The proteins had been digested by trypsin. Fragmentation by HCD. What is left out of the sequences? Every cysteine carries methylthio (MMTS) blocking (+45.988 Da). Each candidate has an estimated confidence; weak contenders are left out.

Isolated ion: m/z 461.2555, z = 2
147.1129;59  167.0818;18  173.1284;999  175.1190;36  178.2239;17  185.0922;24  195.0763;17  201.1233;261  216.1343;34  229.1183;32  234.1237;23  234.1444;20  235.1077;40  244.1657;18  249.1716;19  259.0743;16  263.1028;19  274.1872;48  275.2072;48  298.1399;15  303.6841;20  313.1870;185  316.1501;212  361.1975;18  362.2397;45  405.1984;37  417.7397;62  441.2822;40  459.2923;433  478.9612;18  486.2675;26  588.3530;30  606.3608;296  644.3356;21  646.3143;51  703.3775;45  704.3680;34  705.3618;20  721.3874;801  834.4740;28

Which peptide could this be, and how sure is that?
SLDFPSKK
Certainty: 99%
Alternatives: none close

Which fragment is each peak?
y1 147.1129, internal PS-H2O 167.0818, a2 173.1284, internal PS 185.0922, b2 201.1233, internal SK 216.1343, internal LD 229.1183, internal DF-CO 235.1077, internal DF 263.1028, y2 275.2072, b3-H2O 298.1399, y5++ 303.6841, internal PSK 313.1870, b3 316.1501, y6++ 361.1975, y3 362.2397, y7++ 417.7397, y4-H2O 441.2822, y4 459.2923, y5-H2O 588.3530, y5 606.3608, y6-H2O 703.3775, y6-NH3 704.3680, y6 721.3874, y7 834.4740

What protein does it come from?
Ankyrin repeat domain-containing protein 11 (Ankrd11, E9Q4F7), residues 1623 to 1630.

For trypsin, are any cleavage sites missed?
1 (after K7).

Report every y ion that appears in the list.
y1, y2, y3, y4, y5, y6 and y7.